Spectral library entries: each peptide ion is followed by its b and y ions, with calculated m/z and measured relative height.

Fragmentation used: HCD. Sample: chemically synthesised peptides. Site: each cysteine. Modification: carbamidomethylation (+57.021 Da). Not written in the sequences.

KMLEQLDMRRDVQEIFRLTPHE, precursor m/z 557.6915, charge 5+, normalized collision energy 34
* 148.060, 100 "y1"
* 285.119, 9 "y2"
* 382.172, 11 "y3"
* 599.324, 3 "y14 3+"
* 635.333, 7 "y10 2+"
* 643.004, 11 "y15 3+"
* 678.348, 9 "b16 3+"
* 758.392, 5 "b12 2+"
* 804.741, 7 "y19 3+"
* 842.436, 6 "y20 3+"
* 858.439, 9 "b7"

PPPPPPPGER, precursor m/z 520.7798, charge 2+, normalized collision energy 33
* 175.119, 7 "y1"
* 195.113, 38 "b2"
* 278.148, 15 "y5 2+"
* 292.166, 2 "b3"
* 326.674, 41 "y6 2+"
* 361.183, 1 "y3"
* 375.201, 100 "y7 2+"
* 389.218, 1 "b4"
* 423.727, 100 "y8 2+"
* 458.236, 4 "y4"
* 472.253, 80 "y9 2+"
* 555.289, 19 "y5"
* 652.341, 52 "y6"
* 749.394, 57 "y7"
* 846.447, 95 "y8"
* 943.500, 10 "y9"

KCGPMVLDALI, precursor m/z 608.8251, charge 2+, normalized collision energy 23
* 132.102, 23 "y1"
* 245.186, 32 "y2"
* 289.133, 2 "b2"
* 316.223, 3 "y3"
* 346.154, 2 "b3"
* 393.704, 5 "b7 2+"
* 431.250, 3 "y4"
* 451.217, 25 "b8 2+"
* 486.736, 100 "b9 2+"
* 543.278, 56 "b10 2+"
* 544.334, 7 "y5"
* 574.248, 5 "b5"
* 643.403, 1 "y6"
* 673.316, 23 "b6"
* 786.400, 13 "b7"
* 871.496, 1 "y8"
* 901.427, 12 "b8"
* 928.517, 1 "y9"
* 972.464, 90 "b9"
* 1085.548, 31 "b10"

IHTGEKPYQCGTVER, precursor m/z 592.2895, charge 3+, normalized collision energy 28
* 175.119, 4 "y1"
* 251.150, 44 "b2"
* 304.162, 1 "y2"
* 352.198, 5 "b3"
* 361.169, 1 "y6 2+"
* 403.230, 1 "y3"
* 409.219, 1 "b4"
* 425.198, 1 "y7 2+"
* 463.740, 1 "b8 2+"
* 504.278, 1 "y4"
* 527.769, 1 "b9 2+"
* 538.262, 2 "b5"
* 555.256, 17 "y9 2+"
* 561.299, 5 "y5"
* 607.785, 1 "b10 2+"
* 619.303, 8 "y10 2+"
* 636.296, 1 "b11 2+"
* 666.357, 1 "b6"
* 683.825, 2 "y11 2+"
* 712.335, 20 "y12 2+"
* 721.330, 11 "y6"
* 736.354, 1 "b13 2+"
* 762.859, 100 "y13 2+"
* 800.875, 1 "b14 2+"
* 831.389, 3 "y14 2+"
* 849.388, 4 "y7"
* 926.473, 1 "b8"
* 1012.452, 2 "y8"
* 1109.504, 19 "y9"
* 1237.599, 1 "y10"

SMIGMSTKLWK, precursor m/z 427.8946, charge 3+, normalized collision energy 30
* 147.113, 37 "y1"
* 219.080, 47 "b2"
* 333.192, 24 "y2"
* 381.729, 21 "y6 2+"
* 446.276, 17 "y3"
* 447.249, 27 "y7 2+"
* 475.760, 93 "y8 2+"
* 532.302, 57 "y9 2+"
* 574.371, 12 "y4"
* 597.822, 2 "y10 2+"
* 675.419, 24 "y5"
* 762.451, 88 "y6"
* 893.491, 21 "y7"
* 950.513, 100 "y8"